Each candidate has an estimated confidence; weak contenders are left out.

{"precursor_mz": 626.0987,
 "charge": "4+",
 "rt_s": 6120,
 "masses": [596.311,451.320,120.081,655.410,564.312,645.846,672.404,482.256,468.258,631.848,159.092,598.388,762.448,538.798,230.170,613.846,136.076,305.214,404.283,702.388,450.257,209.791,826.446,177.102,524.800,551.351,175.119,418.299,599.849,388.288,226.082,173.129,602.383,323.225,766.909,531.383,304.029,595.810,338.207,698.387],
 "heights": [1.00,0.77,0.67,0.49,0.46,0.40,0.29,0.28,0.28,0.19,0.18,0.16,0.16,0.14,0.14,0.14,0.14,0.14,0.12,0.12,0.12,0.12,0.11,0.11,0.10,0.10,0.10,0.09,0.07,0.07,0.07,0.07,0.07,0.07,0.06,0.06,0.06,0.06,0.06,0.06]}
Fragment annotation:
ion	m/z
y1	451.320
y2	598.388
y3	655.410
b1	404.283
b2	551.351
b3	698.387
b4	826.446
b5^2	482.256
b6^2	538.798
b7^2	596.311
b8^2	645.846
b9^2	702.388
b10^2	766.909
b4-CH4SO	762.448
Imm-F	120.081
whole tag	305.214
Candidate peptides:
1. (tmtpro)-VFM(ox)QHIDVLENSLGFK(tmtpro) (99%)
Modified residues: a TMTpro tag on the N-terminus, oxidation on M3 and a TMTpro tag on K16
Formula: C102[13C]14H183N23[15N]4O31S
Calculated monoisotopic mass: 2500.3645 Da
Matched intensity: 61%
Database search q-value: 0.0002
Residues the ladder does not order: N11-L13

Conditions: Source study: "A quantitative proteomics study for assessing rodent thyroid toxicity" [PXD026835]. Organism(s): Rattus norvegicus. Sample conditions: strain: Wistar (RjHan:WI), male; material: liver; fraction: 1. The proteins were cleaved with trypsin. Which instrument and fragmentation? Q Exactive HF and HCD.